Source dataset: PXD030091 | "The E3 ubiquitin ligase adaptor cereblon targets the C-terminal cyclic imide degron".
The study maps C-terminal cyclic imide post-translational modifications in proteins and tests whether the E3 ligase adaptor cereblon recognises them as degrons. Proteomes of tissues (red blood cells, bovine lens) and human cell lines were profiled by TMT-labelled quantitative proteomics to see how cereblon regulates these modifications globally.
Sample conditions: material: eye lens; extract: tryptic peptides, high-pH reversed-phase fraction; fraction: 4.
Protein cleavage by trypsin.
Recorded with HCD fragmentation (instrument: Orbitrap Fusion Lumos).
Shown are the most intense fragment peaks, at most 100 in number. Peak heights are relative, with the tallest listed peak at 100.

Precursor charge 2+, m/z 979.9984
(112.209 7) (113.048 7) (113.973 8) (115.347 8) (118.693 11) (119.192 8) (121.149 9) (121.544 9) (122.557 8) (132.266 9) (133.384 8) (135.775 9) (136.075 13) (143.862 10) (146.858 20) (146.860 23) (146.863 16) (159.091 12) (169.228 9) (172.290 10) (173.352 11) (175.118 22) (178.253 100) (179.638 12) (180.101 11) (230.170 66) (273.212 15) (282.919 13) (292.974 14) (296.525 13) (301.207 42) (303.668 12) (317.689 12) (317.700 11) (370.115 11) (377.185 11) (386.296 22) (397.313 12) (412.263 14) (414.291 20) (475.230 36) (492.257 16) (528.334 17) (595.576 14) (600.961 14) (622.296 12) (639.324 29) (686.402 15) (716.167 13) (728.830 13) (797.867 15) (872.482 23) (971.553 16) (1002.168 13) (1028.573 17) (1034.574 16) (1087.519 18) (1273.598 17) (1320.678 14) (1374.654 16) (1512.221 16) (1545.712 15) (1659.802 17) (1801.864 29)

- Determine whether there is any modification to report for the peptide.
  Yes, it is modified: a TMT 6/10/11-plex tag on the N-terminus.

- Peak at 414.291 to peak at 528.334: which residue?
  A difference of 114.043 is observed; it matches asparagine (N), residue mass 114.043.

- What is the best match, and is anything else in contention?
  (+229.16)-AINGTWVGYEFPGYR, almost certain, 99%

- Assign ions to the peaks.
  immonium Y 136.08, immonium W 159.09, y1+ 175.12, cleaved tag 230.17, a1+ 273.21, b1+ 301.21, a2+ 386.30, b2+ 414.29, y4-NH3+ 475.23, y4+ 492.26, b3+ 528.33, y5-NH3+ 622.30, y5+ 639.32, b5+ 686.40, b6+ 872.48, b7+ 971.55, b8+ 1028.57, y9+ 1087.52, y10+ 1273.60, b10+ 1320.68, y11+ 1374.65, y13+ 1545.71